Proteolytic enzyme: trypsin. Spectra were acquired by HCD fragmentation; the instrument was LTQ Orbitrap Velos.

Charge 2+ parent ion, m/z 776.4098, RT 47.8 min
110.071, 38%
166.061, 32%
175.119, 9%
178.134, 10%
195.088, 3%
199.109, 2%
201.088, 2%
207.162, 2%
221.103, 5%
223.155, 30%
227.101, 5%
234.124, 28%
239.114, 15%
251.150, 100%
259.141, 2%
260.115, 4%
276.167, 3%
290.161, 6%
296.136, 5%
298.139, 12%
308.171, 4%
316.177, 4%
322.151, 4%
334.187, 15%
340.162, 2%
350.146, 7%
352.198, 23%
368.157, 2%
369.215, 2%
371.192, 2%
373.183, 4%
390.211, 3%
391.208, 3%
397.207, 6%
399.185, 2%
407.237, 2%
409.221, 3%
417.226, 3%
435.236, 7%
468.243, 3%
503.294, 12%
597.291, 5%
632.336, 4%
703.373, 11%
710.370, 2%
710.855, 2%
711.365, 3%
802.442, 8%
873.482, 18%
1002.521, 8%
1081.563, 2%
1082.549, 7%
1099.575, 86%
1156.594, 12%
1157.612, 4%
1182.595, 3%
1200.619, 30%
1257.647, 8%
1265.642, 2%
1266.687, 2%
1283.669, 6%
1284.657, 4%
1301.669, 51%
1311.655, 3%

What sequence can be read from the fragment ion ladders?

Precursor m/z 776.4098 at 2+ works out to 1550.805 Da neutral mass.

The y series is read from the C-terminus and starts from water plus a proton (19.018):
y1 175.119: +156.101 = R
y2 276.167: +101.048 = T
y3 390.211: +114.044 = N
y4 503.294: +113.083 = L/I
y5 632.336: +129.042 = E
y6 703.373: +71.037 = A
y7 802.442: +99.069 = V
y8 873.482: +71.040 = A
y9 1002.521: +129.039 = E
y10 1099.575: +97.054 = P
y11 1200.619: +101.044 = T
y12 1301.669: +101.050 = T
Delta mass, final y ion to intact peptide (MH+): 250.14 = perhaps H + L/I (order unknown)

Stepping through the b ions from the N-terminus, beginning from a proton (1.007):
b2 251.150: +250.143 = perhaps H + L/I (order unknown)
b3 352.198: +101.048 = T

Partial sequence: {250.143}TTPEAVAELNTR. Mass does not tell L from I, so L stands for either.

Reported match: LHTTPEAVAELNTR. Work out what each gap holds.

- LH: calculated 250.143, observed 250.143
Whole peptide: calculated 1550.805 Da, measured 1550.805.

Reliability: 0.99
Assignments: 110.071 is imm(H); 175.119 is y1; 199.109 is int TP; 201.088 is int EA; 221.103 is int HT-H2O; 223.155 is a2; 227.101 is int PE; 239.114 is int HT; 251.150 is b2; 259.141 is y2-NH3; 276.167 is y2; 298.139 is int PEA; 322.151 is int HTT-H2O; 334.187 is b3-H2O; 340.162 is int HTT; 352.198 is b3; 371.192 is int EAVA; 373.183 is y3-NH3; 390.211 is y3; 397.207 is int PEAV; 399.185 is int TPEA; 435.236 is b4-H2O; 468.243 is int PEAVA; 503.294 is y4; 597.291 is int PEAVAE; 632.336 is y5; 703.373 is y6; 710.855 is y13-H2O^2+; 802.442 is y7; 873.482 is y8; 1002.521 is y9; 1081.563 is y10-H2O; 1082.549 is y10-NH3; 1099.575 is y10; 1200.619 is y11; 1283.669 is y12-H2O; 1301.669 is y12